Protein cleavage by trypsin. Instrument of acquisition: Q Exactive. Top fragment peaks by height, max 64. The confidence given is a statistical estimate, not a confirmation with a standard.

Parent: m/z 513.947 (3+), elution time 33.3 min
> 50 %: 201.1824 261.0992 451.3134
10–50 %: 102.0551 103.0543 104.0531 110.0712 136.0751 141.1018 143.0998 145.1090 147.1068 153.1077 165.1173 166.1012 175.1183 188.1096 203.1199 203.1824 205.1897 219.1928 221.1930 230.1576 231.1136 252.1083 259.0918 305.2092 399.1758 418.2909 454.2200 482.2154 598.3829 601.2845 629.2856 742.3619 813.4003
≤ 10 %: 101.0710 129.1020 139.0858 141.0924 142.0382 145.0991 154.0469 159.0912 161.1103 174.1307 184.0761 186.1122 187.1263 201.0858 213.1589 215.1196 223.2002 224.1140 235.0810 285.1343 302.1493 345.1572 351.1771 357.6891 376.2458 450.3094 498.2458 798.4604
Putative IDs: {"MVNHFIAEFK[+304.2054]": 0.99}
Modifications: an iTRAQ 8-plex tag on K10
Precursor neutral mass: 1538.819 Da
Stretches of unproven order: M1-V2
Ion assignments: 102.0551 immonium E; 104.0531 immonium M; 110.0712 immonium H; 203.1199 a2; 231.1136 b2; 305.2092 intact tag; 345.1572 b3; 351.1771 int VNH; 399.1758 int NHF; 451.3134 y1; 454.2200 a4; 482.2154 b4; 498.2458 int VNHF; 598.3829 y2; 601.2845 a5; 629.2856 b5; 742.3619 b6; 798.4604 y4; 813.4003 b7